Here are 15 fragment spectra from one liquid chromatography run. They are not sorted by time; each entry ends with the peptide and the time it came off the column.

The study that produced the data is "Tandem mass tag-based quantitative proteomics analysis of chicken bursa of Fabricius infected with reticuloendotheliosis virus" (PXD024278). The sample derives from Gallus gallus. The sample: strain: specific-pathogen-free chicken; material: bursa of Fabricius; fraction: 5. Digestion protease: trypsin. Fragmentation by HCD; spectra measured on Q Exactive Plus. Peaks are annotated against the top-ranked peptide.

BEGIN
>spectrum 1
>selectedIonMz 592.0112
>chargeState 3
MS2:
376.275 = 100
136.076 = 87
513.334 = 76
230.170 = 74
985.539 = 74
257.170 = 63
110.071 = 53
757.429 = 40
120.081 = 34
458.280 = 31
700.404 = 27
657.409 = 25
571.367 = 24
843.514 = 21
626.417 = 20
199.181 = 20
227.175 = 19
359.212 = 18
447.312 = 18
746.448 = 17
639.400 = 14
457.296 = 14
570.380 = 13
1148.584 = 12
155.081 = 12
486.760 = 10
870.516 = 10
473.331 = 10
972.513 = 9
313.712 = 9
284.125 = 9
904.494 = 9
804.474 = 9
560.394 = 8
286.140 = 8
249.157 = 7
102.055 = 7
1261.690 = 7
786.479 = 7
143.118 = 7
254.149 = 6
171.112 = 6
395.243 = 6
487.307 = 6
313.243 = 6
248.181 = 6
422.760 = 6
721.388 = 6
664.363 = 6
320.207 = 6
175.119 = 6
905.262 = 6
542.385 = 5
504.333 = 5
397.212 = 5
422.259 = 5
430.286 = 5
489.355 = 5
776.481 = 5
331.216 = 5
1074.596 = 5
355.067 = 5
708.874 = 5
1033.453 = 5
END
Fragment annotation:
376.28 → y1+ +K(+229.16)
513.33 → y2+ +H
257.17 → y2++
626.42 → y3+ +L
313.71 → y3++
395.24 → y4++ +Y
359.21 → b1+ +(+229.16)-E
458.28 → b2+ +V
571.37 → b3+ +L
700.40 → b4+ +E
757.43 → b5+ +G
870.52 → b6+ +L
985.54 → b7+ +D
1261.69 → b9+ +YL
331.22 → a1+
430.29 → a2+
143.12 → int GL-CO
171.11 → int GL
286.14 → int GLD
102.06 → E immonium
110.07 → H immonium
136.08 → Y immonium
230.17 → whole tag
Best match: (+229.16)-EVLEGLDYLHK(+229.16) - very high, 99%
Eluted at 27.5 min

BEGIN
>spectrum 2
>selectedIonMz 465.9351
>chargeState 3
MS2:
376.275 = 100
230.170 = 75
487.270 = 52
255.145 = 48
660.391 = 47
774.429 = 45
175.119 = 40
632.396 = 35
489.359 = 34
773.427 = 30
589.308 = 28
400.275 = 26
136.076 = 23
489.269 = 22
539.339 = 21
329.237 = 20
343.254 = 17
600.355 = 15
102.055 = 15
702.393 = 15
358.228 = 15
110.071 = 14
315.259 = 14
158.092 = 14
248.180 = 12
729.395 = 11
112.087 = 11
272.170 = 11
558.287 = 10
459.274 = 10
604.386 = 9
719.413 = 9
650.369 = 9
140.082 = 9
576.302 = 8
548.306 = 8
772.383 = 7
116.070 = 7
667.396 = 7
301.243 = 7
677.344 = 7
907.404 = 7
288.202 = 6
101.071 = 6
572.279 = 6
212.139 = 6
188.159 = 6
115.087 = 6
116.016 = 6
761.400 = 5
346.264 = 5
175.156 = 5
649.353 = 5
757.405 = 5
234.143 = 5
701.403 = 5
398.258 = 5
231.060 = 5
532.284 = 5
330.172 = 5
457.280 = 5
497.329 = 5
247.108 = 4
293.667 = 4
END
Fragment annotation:
376.28 → y1+ +K(+229.16)
539.34 → y2+ +Y
667.40 → y3+ +Q
358.23 → b1+ +(+229.16)-Q
487.27 → b2+ +E
600.36 → b3+ +I
729.40 → b4+ +E
650.37 → y3-NH3+
459.27 → a2+
701.40 → a4+
101.07 → Q immonium
102.06 → E immonium
136.08 → Y immonium
230.17 → whole tag
Best match: (+229.16)-QEIEQYK(+229.16) - very high, 99%
Eluted at 15.7 min

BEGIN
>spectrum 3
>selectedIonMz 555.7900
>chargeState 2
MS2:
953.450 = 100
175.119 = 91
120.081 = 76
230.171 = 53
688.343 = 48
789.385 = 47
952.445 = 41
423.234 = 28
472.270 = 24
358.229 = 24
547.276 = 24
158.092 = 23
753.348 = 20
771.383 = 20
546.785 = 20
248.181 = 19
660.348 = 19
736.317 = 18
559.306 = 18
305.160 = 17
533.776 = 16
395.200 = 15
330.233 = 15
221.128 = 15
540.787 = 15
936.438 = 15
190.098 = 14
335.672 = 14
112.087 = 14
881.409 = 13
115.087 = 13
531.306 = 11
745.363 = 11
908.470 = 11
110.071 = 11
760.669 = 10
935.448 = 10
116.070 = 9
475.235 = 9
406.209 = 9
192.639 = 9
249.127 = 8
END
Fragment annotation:
175.12 → y1+ +R
423.23 → y3+ +TF
753.35 → y6+ +NSE
358.23 → b1+ +(+229.16)-Q
472.27 → b2+ +N
559.31 → b3+ +S
688.34 → b4+ +E
789.39 → b5+ +T
158.09 → y1-NH3+
305.16 → y2-NH3+
406.21 → y3-NH3+
736.32 → y6-NH3+
771.38 → b5-H2O+
330.23 → a1+
531.31 → a3+
660.35 → a4+
546.79 → parent-H2O++
547.28 → parent-NH3++
112.09 → R-NH3 immonium
120.08 → F immonium
230.17 → whole tag
Best match: (+229.16)-QNSETFR - very high, 99%
Eluted at 9.2 min

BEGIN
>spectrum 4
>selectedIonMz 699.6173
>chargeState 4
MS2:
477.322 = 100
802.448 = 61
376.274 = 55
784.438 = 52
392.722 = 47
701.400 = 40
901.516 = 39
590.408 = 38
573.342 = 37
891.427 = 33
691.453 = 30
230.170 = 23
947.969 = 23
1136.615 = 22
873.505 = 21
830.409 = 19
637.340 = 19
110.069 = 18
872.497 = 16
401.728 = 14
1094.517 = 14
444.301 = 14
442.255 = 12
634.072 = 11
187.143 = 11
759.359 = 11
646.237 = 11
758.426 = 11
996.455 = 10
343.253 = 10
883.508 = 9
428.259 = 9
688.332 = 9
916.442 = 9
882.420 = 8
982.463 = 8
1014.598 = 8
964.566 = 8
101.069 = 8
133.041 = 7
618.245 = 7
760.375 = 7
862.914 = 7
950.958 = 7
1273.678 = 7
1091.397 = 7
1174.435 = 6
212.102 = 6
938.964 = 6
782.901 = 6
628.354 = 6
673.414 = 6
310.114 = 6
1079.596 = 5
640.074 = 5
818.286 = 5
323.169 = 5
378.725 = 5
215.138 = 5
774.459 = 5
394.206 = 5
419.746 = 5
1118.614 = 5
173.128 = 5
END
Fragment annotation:
376.27 → y1+ +K(+229.16)
477.32 → y2+ +T
590.41 → y3+ +L
691.45 → y4+ +T
964.57 → y6+ +C(+57.02)L
1079.60 → y7+ +D
1136.62 → y8+ +G
1273.68 → y9+ +H
637.34 → y9++
782.90 → y12++ +SGF
862.91 → y13++ +C(+57.02)
891.43 → y14++ +G
947.97 → y15++ +I
343.25 → b1+ +(+229.16)-L
444.30 → b2+ +T
573.34 → b3+ +E
701.40 → b4+ +Q
802.45 → b5+ +T
901.52 → b6+ +V
1014.60 → b7+ +I
916.44 → b15++
996.46 → b16++ +C(+57.02)
1118.61 → y8-H2O+
882.42 → y14-H2O++
938.96 → y15-H2O++
784.44 → b5-H2O+
883.51 → b6-H2O+
1094.52 → b18-H2O++
774.46 → a5+
187.14 → int LT-CO
215.14 → int LT
310.11 → int HGD
101.07 → Q immonium
110.07 → H immonium
230.17 → whole tag
Best match: (+229.16)-LTEQTVIGC(+57.02)SGFHGDC(+57.02)LTLTK(+229.16) - very high, 99%
Eluted at 27.1 min

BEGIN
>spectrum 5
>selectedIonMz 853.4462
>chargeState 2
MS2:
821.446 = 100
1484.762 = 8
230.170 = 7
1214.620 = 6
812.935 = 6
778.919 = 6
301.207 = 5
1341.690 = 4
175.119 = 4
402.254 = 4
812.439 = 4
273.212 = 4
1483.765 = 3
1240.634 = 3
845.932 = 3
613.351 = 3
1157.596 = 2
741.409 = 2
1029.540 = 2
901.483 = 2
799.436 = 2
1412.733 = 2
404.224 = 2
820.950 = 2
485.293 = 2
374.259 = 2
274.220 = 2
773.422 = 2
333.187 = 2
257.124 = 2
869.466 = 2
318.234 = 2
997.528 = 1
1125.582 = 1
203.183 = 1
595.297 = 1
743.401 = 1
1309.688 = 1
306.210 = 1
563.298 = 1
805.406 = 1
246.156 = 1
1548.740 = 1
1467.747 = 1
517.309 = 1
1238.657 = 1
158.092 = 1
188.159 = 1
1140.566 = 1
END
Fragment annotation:
175.12 → y1+ +R
246.16 → y2+ +A
333.19 → y3+ +S
404.22 → y4+ +A
517.31 → y5+ +L
773.42 → y7+ +QQ
901.48 → y8+ +Q
1029.54 → y9+ +Q
1157.60 → y10+ +Q
301.21 → b1+ +(+229.16)-A
402.25 → b2+ +T
805.41 → b5+ +M(+15.99)QQ
158.09 → y1-NH3+
1140.57 → y10-NH3+
1240.63 → y11-CH4SO+
1341.69 → y12-CH4SO+
485.29 → b3-CH4SO+
613.35 → b4-CH4SO+
741.41 → b5-CH4SO+
869.47 → b6-CH4SO+
997.53 → b7-CH4SO+
1125.58 → b8-CH4SO+
273.21 → a1+
374.26 → a2+
821.45 → parent-CH4SO++
230.17 → whole tag
Best match: (+229.16)-ATM(+15.99)QQQQQLASAR - very high, 99%
Eluted at 9.7 min

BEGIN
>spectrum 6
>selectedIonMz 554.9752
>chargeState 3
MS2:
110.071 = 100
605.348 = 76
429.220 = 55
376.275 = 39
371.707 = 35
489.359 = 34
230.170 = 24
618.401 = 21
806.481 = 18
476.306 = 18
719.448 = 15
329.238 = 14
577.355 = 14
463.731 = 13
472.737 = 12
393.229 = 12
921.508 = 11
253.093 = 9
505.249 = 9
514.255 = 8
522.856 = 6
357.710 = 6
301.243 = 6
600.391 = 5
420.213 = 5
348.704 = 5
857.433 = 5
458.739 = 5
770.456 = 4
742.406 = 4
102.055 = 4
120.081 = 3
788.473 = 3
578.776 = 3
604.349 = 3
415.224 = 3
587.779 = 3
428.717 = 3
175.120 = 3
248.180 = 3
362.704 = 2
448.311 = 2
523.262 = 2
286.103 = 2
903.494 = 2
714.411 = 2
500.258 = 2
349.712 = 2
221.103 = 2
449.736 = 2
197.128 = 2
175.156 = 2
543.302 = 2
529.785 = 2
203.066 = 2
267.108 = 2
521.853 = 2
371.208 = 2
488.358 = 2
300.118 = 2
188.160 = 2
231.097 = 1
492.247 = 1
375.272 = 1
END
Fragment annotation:
376.28 → y1+ +K(+229.16)
489.36 → y2+ +L
618.40 → y3+ +E
719.45 → y4+ +T
806.48 → y5+ +S
921.51 → y6+ +D
529.79 → y7++ +H
329.24 → b1+ +(+229.16)-V
476.31 → b2+ +F
605.35 → b3+ +E
742.41 → b4+ +H
371.71 → b4++
857.43 → b5+ +D
429.22 → b5++
472.74 → b6++ +S
523.26 → b7++ +T
587.78 → b8++ +E
600.39 → y3-H2O+
788.47 → y5-H2O+
903.49 → y6-H2O+
362.70 → b4-H2O++
420.21 → b5-H2O++
463.73 → b6-H2O++
514.26 → b7-H2O++
578.78 → b8-H2O++
301.24 → a1+
448.31 → a2+
577.36 → a3+
714.41 → a4+
203.07 → int DS
231.10 → int TE
253.09 → int HD
267.11 → int EH
102.06 → E immonium
110.07 → H immonium
120.08 → F immonium
230.17 → whole tag
Best match: (+229.16)-VFEHDSTELK(+229.16) - very high, 99%
Eluted at 17.9 min

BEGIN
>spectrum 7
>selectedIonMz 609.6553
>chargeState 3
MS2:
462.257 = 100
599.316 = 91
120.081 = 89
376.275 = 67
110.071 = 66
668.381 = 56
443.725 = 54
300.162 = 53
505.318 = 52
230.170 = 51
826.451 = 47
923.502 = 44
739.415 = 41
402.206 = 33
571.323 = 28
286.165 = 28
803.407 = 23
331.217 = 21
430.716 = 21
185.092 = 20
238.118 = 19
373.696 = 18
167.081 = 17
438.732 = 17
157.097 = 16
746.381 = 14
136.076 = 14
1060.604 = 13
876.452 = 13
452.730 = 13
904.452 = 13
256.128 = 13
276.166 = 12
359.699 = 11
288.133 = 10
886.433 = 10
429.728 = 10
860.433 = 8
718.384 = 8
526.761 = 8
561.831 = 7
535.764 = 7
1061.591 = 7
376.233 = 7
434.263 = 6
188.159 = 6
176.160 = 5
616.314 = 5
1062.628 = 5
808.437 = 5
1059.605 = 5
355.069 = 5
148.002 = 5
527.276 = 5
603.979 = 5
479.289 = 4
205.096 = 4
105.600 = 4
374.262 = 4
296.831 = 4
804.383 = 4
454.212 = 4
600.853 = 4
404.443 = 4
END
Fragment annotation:
376.28 → y1+ +K(+229.16)
505.32 → y2+ +E
668.38 → y3+ +Y
739.42 → y4+ +A
826.45 → y5+ +S
923.50 → y6+ +P
331.22 → b1+ +(+229.16)-T
462.26 → b2+ +M
599.32 → b3+ +H
300.16 → b3++
746.38 → b4+ +F
373.70 → b4++
803.41 → b5+ +G
402.21 → b5++
904.45 → b6+ +T
452.73 → b6++
808.44 → y5-H2O+
443.73 → b6-H2O++
535.76 → b8-H2O++
434.26 → a2+
571.32 → a3+
603.98 → parent-NH3+++
157.10 → int PS-CO
167.08 → int PS-H2O
185.09 → int PS
205.10 → int FG
238.12 → int GTP-H2O
256.13 → int GTP
110.07 → H immonium
120.08 → F immonium
136.08 → Y immonium
230.17 → whole tag
Best match: (+229.16)-TMHFGTPSAYEK(+229.16) - very high, 99%
Eluted at 18.6 min

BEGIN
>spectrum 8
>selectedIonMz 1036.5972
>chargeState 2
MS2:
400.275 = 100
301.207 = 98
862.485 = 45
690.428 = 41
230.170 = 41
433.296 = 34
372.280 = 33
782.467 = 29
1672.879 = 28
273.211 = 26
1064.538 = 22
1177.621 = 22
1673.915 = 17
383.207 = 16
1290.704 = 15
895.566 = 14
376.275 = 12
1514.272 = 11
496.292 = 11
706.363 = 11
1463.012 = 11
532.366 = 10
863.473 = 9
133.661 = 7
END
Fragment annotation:
376.28 → y1+ +K(+229.16)
433.30 → y2+ +G
532.37 → y3+ +V
690.43 → y5+ +GT
862.49 → y7+ +GD
1064.54 → y9+ +SD
1177.62 → y10+ +L
1290.70 → y11+ +I
301.21 → b1+ +(+229.16)-A
400.28 → b2+ +V
782.47 → b5+ +PWV
895.57 → b6+ +I
273.21 → a1+
372.28 → a2+
383.21 → int VPW
496.29 → int PWVI
230.17 → whole tag
Best match: (+229.16)-AVPWVILSDGDGTVGK(+229.16) - very high, 99%
Eluted at 33.0 min

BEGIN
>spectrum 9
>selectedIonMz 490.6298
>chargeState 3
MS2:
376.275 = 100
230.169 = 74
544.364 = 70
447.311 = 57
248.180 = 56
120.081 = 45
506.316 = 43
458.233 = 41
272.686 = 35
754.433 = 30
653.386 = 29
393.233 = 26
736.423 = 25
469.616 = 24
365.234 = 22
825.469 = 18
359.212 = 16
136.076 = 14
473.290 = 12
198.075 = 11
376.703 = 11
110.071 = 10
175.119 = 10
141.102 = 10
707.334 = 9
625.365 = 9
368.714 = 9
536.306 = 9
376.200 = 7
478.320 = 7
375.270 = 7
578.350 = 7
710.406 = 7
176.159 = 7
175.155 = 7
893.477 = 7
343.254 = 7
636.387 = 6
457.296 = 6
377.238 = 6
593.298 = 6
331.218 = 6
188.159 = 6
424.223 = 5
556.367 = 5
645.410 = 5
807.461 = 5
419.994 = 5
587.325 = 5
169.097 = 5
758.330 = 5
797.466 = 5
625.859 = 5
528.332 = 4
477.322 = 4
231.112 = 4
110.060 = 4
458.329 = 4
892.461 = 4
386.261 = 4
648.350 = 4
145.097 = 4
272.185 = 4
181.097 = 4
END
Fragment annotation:
376.28 → y1+ +K(+229.16)
447.31 → y2+ +A
544.36 → y3+ +P
272.69 → y3++
645.41 → y4+ +T
393.23 → b1+ +(+229.16)-Y
506.32 → b2+ +I
653.39 → b3+ +F
754.43 → b4+ +T
825.47 → b5+ +A
736.42 → b4-H2O+
807.46 → b5-H2O+
365.23 → a1+
478.32 → a2+
141.10 → int PA-CO
169.10 → int PA
120.08 → F immonium
136.08 → Y immonium
230.17 → whole tag
Best match: (+229.16)-YIFTATPAK(+229.16) - very high, 99%
Eluted at 25.7 min

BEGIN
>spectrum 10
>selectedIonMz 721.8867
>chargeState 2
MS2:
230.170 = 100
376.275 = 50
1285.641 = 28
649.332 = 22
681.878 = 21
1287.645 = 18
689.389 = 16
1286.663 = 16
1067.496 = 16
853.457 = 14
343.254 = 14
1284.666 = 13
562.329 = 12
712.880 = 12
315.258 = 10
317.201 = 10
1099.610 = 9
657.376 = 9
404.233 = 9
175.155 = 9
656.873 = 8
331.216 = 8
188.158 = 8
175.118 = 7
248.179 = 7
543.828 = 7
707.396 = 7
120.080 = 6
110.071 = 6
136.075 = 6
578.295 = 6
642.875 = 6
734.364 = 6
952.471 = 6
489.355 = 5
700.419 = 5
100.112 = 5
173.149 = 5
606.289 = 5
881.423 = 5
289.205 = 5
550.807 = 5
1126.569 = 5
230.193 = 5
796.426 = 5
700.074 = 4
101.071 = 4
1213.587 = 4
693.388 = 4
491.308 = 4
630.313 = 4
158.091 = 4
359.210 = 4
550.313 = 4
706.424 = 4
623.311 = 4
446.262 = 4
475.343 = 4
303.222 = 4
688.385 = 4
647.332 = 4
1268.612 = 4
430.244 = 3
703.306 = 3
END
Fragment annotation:
376.28 → y1+ +K(+229.16)
853.46 → y6+
1126.57 → y8+ +SW
317.20 → b1+ +(+229.16)-S
404.23 → b2+ +S
647.33 → b4+ +WG
734.36 → b5+ +S
881.42 → b6+ +F
952.47 → b7+ +A
1067.50 → b8+ +D
289.21 → a1+
712.88 → parent-H2O++
120.08 → F immonium
230.17 → whole tag
Best match: (+229.16)-SSWGSFADK(+229.16) - very high, 99%
Eluted at 22.2 min

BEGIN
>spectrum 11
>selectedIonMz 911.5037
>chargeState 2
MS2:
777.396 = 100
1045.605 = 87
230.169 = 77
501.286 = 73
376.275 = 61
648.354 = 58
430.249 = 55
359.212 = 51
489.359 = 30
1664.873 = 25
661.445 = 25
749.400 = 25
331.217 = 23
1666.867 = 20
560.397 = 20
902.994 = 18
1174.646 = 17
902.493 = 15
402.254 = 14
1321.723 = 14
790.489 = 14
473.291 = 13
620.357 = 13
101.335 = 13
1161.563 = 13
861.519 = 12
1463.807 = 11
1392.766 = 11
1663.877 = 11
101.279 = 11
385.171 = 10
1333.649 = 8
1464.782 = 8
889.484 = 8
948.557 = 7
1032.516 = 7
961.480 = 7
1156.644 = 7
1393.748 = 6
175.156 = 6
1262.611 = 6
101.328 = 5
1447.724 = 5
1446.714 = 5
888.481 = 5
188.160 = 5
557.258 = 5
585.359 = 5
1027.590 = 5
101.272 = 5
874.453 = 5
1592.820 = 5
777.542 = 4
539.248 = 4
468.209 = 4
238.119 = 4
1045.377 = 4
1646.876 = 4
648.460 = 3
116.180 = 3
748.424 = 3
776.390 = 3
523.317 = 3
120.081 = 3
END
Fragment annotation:
376.28 → y1+ +K(+229.16)
489.36 → y2+ +L
560.40 → y3+ +A
661.45 → y4+ +T
790.49 → y5+ +E
861.52 → y6+ +A
948.56 → y7+ +S
1045.61 → y8+ +P
1174.65 → y9+ +E
1321.72 → y10+ +F
1392.77 → y11+ +A
1463.81 → y12+ +A
359.21 → b1+ +(+229.16)-E
430.25 → b2+ +A
501.29 → b3+ +A
648.35 → b4+ +F
777.40 → b5+ +E
874.45 → b6+ +P
961.48 → b7+ +S
1032.52 → b8+ +A
1161.56 → b9+ +E
1262.61 → b10+ +T
1333.65 → b11+ +A
1446.71 → b12+ +L
1027.59 → y8-H2O+
1156.64 → y9-H2O+
331.22 → a1+
402.25 → a2+
473.29 → a3+
620.36 → a4+
749.40 → a5+
902.49 → parent-H2O++
902.99 → parent-NH3++
385.17 → int EPSA
557.26 → int PSAETA
120.08 → F immonium
230.17 → whole tag
1447.72 → b12+ isotope
Best match: (+229.16)-EAAFEPSAETALK(+229.16) - very high, 99%
Eluted at 23.4 min

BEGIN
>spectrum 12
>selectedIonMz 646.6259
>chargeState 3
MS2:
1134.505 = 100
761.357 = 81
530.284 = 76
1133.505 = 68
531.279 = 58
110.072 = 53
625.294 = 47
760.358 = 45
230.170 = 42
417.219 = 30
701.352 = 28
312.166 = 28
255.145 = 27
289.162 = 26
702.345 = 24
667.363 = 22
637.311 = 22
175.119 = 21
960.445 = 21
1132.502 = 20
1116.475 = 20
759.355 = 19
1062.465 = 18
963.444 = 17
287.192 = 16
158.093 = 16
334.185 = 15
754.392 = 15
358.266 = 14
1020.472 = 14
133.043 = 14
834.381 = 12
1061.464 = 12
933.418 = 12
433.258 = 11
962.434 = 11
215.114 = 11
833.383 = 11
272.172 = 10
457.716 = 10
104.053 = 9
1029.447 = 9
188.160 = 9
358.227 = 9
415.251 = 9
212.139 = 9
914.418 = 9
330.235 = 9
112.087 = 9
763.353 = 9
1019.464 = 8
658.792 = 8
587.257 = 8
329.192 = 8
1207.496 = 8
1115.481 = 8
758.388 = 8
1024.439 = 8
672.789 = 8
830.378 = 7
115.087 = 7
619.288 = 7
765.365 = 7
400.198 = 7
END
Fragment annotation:
175.12 → y1+ +R
289.16 → y3+ +GG
417.22 → y4+ +Q
667.36 → y6+ +HL
334.19 → y6++
754.39 → y7+ +S
914.42 → y8+ +C(+57.02)
457.72 → y8++
1029.45 → y9+ +D
1116.48 → y10+ +S
587.26 → y11++ +G
765.37 → b5+
1024.44 → b8+ +GSD
158.09 → y1-NH3+
215.11 → y2-NH3+
400.20 → y4-NH3+
758.39 → b6-CH4SO+
960.45 → b8-CH4SO+
625.29 → parent-CH4SO+++
104.05 → M immonium
110.07 → H immonium
112.09 → R-NH3 immonium
133.04 → C(cam) immonium
230.17 → whole tag
Best match: (+229.16)-M(+15.99)VSSDGSDC(+57.02)SHLQGGR - very high, 99%
Eluted at 8.5 min

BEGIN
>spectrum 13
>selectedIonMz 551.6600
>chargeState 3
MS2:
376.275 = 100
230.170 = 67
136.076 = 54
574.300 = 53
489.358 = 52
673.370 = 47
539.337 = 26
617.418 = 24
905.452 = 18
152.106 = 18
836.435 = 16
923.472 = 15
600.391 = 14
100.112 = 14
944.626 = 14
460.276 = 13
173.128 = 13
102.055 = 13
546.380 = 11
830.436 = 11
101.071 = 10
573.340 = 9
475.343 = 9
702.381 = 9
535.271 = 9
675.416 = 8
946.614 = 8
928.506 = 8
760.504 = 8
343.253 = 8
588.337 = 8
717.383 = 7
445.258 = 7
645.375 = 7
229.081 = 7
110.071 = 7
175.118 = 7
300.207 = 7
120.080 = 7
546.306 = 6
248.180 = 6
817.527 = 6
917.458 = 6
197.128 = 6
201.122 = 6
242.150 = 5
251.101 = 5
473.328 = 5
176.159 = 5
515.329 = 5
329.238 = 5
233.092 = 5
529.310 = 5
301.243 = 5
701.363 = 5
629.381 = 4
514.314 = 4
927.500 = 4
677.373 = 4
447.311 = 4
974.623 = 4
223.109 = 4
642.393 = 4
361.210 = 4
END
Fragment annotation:
376.28 → y1+ +K(+229.16)
489.36 → y2+ +L
617.42 → y3+ +Q
817.53 → y5+ +SL
445.26 → b2+ +(+229.16)-SQ
574.30 → b3+ +E
673.37 → b4+ +V
836.44 → b5+ +Y
923.47 → b6+ +S
600.39 → y3-NH3+
905.45 → b6-H2O+
546.31 → a3+
645.38 → a4+
173.13 → int SL-CO
201.12 → int SL
223.11 → int YS-CO
233.09 → int YS-H2O
242.15 → int LQ
251.10 → int YS
101.07 → Q immonium
102.06 → E immonium
136.08 → Y immonium
230.17 → whole tag
Best match: (+229.16)-SQEVYSLQLK(+229.16) - very high, 99%
Eluted at 24.2 min

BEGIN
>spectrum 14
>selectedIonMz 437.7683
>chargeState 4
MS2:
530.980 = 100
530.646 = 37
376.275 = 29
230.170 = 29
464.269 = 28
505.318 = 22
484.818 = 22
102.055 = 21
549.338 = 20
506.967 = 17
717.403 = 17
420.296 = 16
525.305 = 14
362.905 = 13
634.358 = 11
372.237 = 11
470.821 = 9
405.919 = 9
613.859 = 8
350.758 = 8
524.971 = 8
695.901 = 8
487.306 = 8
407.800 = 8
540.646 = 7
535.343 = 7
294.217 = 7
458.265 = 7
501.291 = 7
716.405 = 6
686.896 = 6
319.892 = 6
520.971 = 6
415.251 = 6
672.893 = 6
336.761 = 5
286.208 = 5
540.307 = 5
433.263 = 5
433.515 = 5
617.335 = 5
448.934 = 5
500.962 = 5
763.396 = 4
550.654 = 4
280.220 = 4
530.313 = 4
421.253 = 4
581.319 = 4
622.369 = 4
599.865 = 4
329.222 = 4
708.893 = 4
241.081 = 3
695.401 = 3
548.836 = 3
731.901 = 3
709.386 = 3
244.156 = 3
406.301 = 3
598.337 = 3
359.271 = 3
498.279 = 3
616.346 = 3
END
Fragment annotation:
376.28 → y1+ +K(+229.16)
505.32 → y2+ +E
634.36 → y3+ +E
763.40 → y4+ +E
581.32 → y7++ +IRE
294.22 → b1++ +(+229.16)-K(+229.16)
350.76 → b2++ +I
286.21 → b3+++ +R
329.22 → b4+++ +E
372.24 → b5+++ +E
622.37 → b6++ +E
415.25 → b6+++
686.90 → b7++ +E
458.27 → b7+++
487.31 → y2-H2O+
244.16 → y2-H2O++
616.35 → y3-H2O+
617.34 → y3-NH3+
420.30 → b3-NH3++
484.82 → b4-NH3++
549.34 → b5-NH3++
613.86 → b6-NH3++
433.26 → parent-H2O++++
433.52 → parent-NH3++++
102.06 → E immonium
230.17 → whole tag
Best match: (+229.16)-K(+229.16)IREEEEK(+229.16) - very high, 99%
Eluted at 9.9 min

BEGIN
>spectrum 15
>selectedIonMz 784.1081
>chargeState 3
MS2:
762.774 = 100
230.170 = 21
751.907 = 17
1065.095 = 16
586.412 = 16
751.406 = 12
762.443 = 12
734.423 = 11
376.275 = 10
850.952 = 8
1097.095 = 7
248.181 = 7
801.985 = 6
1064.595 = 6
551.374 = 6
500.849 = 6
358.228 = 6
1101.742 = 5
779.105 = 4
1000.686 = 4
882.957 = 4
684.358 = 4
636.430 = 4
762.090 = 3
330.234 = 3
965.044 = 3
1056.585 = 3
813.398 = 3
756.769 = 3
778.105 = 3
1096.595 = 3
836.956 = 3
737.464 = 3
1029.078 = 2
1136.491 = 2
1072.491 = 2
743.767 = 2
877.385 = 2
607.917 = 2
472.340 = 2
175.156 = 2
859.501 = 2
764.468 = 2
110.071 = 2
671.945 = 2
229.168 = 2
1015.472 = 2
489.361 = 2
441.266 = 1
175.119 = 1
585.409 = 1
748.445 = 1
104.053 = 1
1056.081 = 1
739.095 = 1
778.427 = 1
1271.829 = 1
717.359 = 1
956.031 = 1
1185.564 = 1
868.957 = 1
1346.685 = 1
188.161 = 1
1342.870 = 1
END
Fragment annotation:
376.28 → y1+ +K(+229.16)
489.36 → y2+ +L
586.41 → y3+ +P
472.34 → y4++ +K(+229.16)
1000.69 → y5+ +G
500.85 → y5++
1101.74 → y6+ +T
551.37 → y6++
607.92 → y7++ +I
1271.83 → y8+ +G
636.43 → y8++
1342.87 → y9+ +A
671.95 → y9++
737.46 → y10++ +M
801.99 → y11++ +E
859.50 → y12++ +D
358.23 → b1+ +(+229.16)-Q
877.39 → b5+
1136.49 → b8+ +MAG
882.96 → b12++
441.27 → b2-CH4SO+
813.40 → b5-CH4SO+
1015.47 → b7-CH4SO+
1072.49 → b8-CH4SO+
330.23 → a1+
762.77 → parent-CH4SO+++
778.11 → parent-H2O+++
778.43 → parent-NH3+++
104.05 → M immonium
230.17 → whole tag
Best match: (+229.16)-QM(+15.99)QDEMAGITGK(+229.16)PLK(+229.16) - very high, 99%
Eluted at 21.0 min